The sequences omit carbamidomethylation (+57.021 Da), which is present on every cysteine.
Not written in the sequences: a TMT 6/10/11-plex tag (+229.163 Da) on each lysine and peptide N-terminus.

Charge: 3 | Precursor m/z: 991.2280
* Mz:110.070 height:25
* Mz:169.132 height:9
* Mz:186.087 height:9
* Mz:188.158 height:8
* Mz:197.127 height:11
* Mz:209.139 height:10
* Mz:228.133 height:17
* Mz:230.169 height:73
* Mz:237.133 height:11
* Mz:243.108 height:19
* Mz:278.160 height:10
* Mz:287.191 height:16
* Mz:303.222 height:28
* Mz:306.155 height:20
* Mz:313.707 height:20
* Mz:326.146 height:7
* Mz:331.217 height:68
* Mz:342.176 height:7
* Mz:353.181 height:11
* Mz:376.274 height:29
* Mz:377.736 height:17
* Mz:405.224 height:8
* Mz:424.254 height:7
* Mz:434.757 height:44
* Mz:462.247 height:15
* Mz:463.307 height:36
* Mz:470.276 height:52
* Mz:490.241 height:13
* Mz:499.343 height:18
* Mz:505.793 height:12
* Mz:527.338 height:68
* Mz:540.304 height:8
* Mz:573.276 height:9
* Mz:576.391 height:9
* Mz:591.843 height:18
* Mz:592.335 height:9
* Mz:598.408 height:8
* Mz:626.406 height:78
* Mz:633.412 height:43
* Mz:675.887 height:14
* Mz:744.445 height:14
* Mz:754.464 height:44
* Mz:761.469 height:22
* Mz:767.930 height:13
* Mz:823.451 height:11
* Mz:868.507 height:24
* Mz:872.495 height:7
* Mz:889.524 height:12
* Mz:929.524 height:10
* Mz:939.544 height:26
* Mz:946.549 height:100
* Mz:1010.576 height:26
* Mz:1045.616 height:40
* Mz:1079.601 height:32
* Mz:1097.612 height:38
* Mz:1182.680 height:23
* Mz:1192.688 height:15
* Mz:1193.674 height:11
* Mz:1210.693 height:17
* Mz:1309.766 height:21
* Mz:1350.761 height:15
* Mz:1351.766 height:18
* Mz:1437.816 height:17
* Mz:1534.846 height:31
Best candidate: TPVVQNAASIVQPSPAHVGQQGLSK (99%)
Modifications: only the fixed ones
Elemental formula: C125[13C]8H221N35[15N]2O39
Matched intensity: 86%
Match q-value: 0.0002
Order taken from the database: P2-V3, P13-S14, P15-A16
Ions assigned: 376.274 (y_1), 463.307 (y_2), 576.391 (y_3), 633.412 (y_4), 761.469 (y_5), 889.524 (y_6), 946.549 (y_7), 1045.616 (y_8), 1182.680 (y_9), 591.843 (y_9(2+)), 1350.761 (y_11), 675.887 (y_11(2+)), 1534.846 (y_13), 767.930 (y_13(2+)), 331.217 (b_1), 527.338 (b_3), 626.406 (b_4), 754.464 (b_5), 868.507 (b_6), 939.544 (b_7), 1010.576 (b_8), 1097.612 (b_9), 1210.693 (b_10), 1309.766 (b_11), 1437.816 (b_12), 744.445 (y_5-NH3), 872.495 (y_6-NH3), 929.524 (y_7-NH3), 823.451 (y_14-NH3(2+)), 1079.601 (b_9-H2O), 1192.688 (b_10-H2O), 1193.674 (b_10-NH3), 303.222 (a_1), 499.343 (a_3), 598.408 (a_4), 169.132 (int PV-CO), 186.087 (int NA), 197.127 (int PV), 209.139 (int HV-CO), 228.133 (int VQ), 237.133 (int HV), 243.108 (int QN), 306.155 (int PAH), 342.176 (int VQN), 353.181 (int PSPA), 405.224 (int PAHV), 424.254 (int PVVQ), 462.247 (int PAHVG), 490.241 (int PSPAH), 110.070 (imm H), 230.169 (tag ion), 1351.766 (y_11 isotope)

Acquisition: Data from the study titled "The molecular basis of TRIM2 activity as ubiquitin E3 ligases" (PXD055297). Species listed for the study: Homo sapiens and Mus musculus. Experimental condition: method: TMT isobaric labelling, high pH reversed-phase fractionation, nanoLC-MS/MS DDA; fraction: fraction 3. Digest: trypsin. Frag. method: HCD.